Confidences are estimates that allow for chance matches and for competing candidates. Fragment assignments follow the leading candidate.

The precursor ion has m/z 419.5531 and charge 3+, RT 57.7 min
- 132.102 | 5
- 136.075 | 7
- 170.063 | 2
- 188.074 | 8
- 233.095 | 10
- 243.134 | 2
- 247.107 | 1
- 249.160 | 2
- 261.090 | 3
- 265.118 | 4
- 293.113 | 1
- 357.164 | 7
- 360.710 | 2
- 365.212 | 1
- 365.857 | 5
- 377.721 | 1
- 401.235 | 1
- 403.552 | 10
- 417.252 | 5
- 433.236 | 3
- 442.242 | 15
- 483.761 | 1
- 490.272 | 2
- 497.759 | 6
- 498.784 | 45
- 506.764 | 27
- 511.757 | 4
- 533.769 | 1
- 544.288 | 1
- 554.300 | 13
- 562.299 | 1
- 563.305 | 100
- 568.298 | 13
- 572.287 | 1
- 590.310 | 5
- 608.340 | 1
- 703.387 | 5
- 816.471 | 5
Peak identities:
y1	132.102
imm(Y)	136.075
a2	233.095
y2-18	243.134
b2	261.090
int(EY-28)	265.118
int(EY)	293.113
y5^2	360.710
y7-17^2	490.272
y7^2	498.784
y8-18^2	554.300
int(EYLR)	562.299
y8^2	563.305
y5-17	703.387
y6-17	816.471
Leading candidate: MEYLRFREL (0.99)
Mods: none
Error: -0.7 ppm
Bond coverage: 4 of 8
Protein match: DNA-directed RNA polymerase II subunit RPB2 (POLR2B, P30876)
Species: Homo sapiens
Observed mass: 1255.637 Da
Residues the ladder does not order: Y3-L4, R5-E8

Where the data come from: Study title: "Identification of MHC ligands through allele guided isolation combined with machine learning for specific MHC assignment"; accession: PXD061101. This one is from Homo sapiens. Recorded for this sample: strain: LP-1; material: cell line MHC class I immunopeptides; extract: sequential acetonitrile elution (mix). The spectra come from peptides that were not subjected to protease digestion. The mass spectrometer used was Q Exactive, with HCD as the fragmentation method.